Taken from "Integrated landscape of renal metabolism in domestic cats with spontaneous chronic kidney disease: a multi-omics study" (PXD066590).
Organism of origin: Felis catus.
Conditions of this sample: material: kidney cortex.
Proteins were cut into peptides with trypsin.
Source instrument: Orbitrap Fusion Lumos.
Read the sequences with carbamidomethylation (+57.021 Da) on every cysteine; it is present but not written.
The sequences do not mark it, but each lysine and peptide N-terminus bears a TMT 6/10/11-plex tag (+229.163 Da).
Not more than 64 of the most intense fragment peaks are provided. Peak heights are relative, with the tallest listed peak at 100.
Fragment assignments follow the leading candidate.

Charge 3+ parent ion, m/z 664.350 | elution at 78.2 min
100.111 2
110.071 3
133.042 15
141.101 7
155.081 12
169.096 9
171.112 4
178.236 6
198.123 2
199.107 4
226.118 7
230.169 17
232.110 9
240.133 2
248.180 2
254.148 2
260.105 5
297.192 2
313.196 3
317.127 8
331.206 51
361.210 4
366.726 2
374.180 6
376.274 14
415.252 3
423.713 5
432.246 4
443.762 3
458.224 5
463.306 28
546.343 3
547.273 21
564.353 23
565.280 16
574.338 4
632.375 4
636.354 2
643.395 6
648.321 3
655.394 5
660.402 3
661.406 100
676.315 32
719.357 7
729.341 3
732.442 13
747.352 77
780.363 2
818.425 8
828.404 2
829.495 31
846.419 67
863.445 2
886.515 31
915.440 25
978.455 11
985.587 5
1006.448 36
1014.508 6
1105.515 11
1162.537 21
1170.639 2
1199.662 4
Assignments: 376.274 [y(1) +K]; 463.306 [y(2) +S]; 564.353 [y(3) +T]; 661.406 [y(4) +P]; 331.206 [y(4)++]; 732.442 [y(5) +A]; 366.726 [y(5)++]; 829.495 [y(6) +P]; 415.252 [y(6)++]; 886.515 [y(7) +G]; 443.762 [y(7)++]; 985.587 [y(8) +V]; 361.210 [b(1) +M]; 432.246 [b(2) +A]; 547.273 [b(3) +D]; 676.315 [b(4) +E]; 747.352 [b(5) +A]; 846.419 [b(6) +V]; 1006.448 [b(7) +C]; 1105.515 [b(8) +V]; 1162.537 [b(9) +G]; 546.343 [y(3)-H2O]; 643.395 [y(4)-H2O]; 729.341 [b(5)-H2O]; 828.404 [b(6)-H2O]; 648.321 [a(4)]; 719.357 [a(5)]; 818.425 [a(6)]; 978.455 [a(7)]; 141.101 [int. PA-CO]; 155.081 [int. GP]; 169.096 [int. PA]; 171.112 [int. AV]; 199.107 [int. PT]; 226.118 [int. GPA]; 232.110 [int. VC-CO]; 254.148 [int. VGP]; 260.105 [int. VC]; 317.127 [int. CVG]; 133.042 [imm C(cam)]; 230.169 [whole tag]
Match: MADEAVCVGPAPTSK
Confidence: 99%
Chemical formula: C79[13C]8H145N19[15N]2O27S2 | Share of listed intensity explained: 86% | Backbone bonds with an ion: 14 of 14 | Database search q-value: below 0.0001 | Species: Felis catus